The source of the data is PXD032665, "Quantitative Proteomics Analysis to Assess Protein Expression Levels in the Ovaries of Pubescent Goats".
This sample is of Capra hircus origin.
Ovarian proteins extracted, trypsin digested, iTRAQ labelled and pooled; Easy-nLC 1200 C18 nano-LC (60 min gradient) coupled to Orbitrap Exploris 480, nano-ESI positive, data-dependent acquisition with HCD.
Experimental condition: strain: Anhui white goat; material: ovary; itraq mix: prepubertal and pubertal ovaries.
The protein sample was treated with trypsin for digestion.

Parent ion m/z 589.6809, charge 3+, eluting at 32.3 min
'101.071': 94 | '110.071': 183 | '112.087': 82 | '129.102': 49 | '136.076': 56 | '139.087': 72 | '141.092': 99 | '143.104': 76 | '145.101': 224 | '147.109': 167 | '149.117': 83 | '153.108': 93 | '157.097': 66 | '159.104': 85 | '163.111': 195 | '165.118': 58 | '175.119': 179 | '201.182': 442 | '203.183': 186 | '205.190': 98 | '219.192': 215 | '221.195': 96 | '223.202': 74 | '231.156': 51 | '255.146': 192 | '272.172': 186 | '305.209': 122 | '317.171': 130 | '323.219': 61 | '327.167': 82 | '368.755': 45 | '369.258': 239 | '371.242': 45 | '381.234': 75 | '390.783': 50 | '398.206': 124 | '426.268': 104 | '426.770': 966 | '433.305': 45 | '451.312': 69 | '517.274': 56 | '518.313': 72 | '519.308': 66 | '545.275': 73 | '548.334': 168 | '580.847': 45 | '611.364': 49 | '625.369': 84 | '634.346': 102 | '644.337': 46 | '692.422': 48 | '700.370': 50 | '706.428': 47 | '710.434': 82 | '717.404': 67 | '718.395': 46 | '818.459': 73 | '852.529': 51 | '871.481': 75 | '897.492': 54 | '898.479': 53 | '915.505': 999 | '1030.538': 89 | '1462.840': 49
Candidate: (+304.21)-K(+304.21)DPTQAFVPR, 99%
Mods: an iTRAQ 8-plex tag on the N-terminus and an iTRAQ 8-plex tag on K1; Formula: C66[13C]14H131N21[15N]2O21; Monoisotopic mass: 1766.0300 Da; Precursor error: -5.2 ppm; Cleavages seen: 8 of 9; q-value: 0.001; Order taken from the database: Q5-A6
Annotation: 101.071 [Imm-Q], 112.087 [Imm-R-NH3], 175.119 [y1], 255.146 [y2-NH3], 272.172 [y2], 327.167 [internal PTQ], 369.258 [b1(2+)], 371.242 [y3], 398.206 [internal PTQA], 426.770 [b2(2+)], 518.313 [y4], 545.275 [internal PTQAF], 580.847 [b5-H2O(2+)], 625.369 [b6(2+)], 644.337 [internal PTQAFV], 700.370 [y6-NH3], 717.404 [y6], 818.459 [y7], 852.529 [b2], 897.492 [y8-H2O], 898.479 [y8-NH3], 915.505 [y8], 1030.538 [y9]